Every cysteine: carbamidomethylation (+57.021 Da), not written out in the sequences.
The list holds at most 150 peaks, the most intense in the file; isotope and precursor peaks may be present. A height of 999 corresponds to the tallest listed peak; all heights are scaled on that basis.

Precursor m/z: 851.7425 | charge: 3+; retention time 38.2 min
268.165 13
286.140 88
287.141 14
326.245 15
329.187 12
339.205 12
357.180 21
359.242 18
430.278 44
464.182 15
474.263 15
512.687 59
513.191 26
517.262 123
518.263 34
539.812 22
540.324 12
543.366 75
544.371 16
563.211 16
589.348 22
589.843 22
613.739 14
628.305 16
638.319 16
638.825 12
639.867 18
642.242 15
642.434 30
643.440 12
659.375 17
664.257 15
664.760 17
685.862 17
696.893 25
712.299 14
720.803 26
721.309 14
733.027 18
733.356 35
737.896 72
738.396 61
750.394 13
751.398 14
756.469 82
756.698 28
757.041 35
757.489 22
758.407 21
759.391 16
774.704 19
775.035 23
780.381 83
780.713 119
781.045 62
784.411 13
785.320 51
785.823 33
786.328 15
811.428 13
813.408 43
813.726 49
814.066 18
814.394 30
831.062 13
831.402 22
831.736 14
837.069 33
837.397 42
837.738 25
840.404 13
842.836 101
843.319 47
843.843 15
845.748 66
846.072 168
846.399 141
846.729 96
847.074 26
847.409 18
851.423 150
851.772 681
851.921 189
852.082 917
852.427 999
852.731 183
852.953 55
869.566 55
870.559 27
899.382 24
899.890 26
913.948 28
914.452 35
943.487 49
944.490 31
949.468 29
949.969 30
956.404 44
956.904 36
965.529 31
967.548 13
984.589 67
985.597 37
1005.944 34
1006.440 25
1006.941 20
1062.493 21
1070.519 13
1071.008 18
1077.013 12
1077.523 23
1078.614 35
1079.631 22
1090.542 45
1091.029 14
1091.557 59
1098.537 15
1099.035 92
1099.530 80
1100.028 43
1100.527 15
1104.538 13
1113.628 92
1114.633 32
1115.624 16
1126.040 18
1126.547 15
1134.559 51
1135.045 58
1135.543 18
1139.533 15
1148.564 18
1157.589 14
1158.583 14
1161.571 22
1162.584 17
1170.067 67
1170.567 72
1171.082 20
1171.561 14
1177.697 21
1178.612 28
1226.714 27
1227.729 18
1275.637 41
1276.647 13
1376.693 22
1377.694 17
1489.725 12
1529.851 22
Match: DVAAGNQASGDTTTLEDLNVLAALR and a calcium ion in place of two protons (+37.947 Da), position not fixed by the fragments, fairly confident
From protein: Acetyl-coenzyme A synthetase (acsA, Q1D984); Taxon: Myxococcus xanthus
Peak labels: b3 at 286.14, b3 M+1 at 287.14, a4 at 329.19, b4 at 357.18, y3 at 359.24, y4 at 430.28, y5 at 543.37, y5 M+1 at 544.37, y6 at 642.43, y6 M+1 at 643.44, y7 at 756.47, y22(3+) at 756.70, y23(3+) at 780.38, y23(3+) M+1 at 780.71, y23(3+) M+2 at 781.05, y24(3+) at 813.41, precursor-H2O(3+) at 845.75, precursor-NH3(3+) at 846.07, precursor-NH3(3+) M+1 at 846.40, precursor-NH3(3+) M+2 at 846.73, y8 at 869.57, y17(2+) at 913.95, y17(2+) M+1 at 914.45, y18(2+) at 949.47, y18(2+) M+1 at 949.97, y9-NH3 at 967.55, y9 at 984.59, y9 M+1 at 985.60, y20(2+) at 1070.52, y21(2+) at 1099.04, y21(2+) M+1 at 1099.53, y21(2+) M+2 at 1100.03, y21(2+) M+3 at 1100.53, y10 at 1113.63, y10 M+1 at 1114.63, y22-NH3(2+) at 1126.04, y22-NH3(2+) M+1 at 1126.55, y22(2+) at 1134.56, y23-NH3(2+) at 1161.57, y23(2+) at 1170.07, y23(2+) M+1 at 1170.57, y11 at 1226.71, y14 at 1529.85

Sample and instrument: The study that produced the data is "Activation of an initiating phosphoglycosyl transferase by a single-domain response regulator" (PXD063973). organism=Myxococcus xanthus DK 1622. Experimental condition: strain: DK1622 background; material: cells. The sample was digested using trypsin. Recorded with HCD fragmentation (instrument: Orbitrap Exploris 480).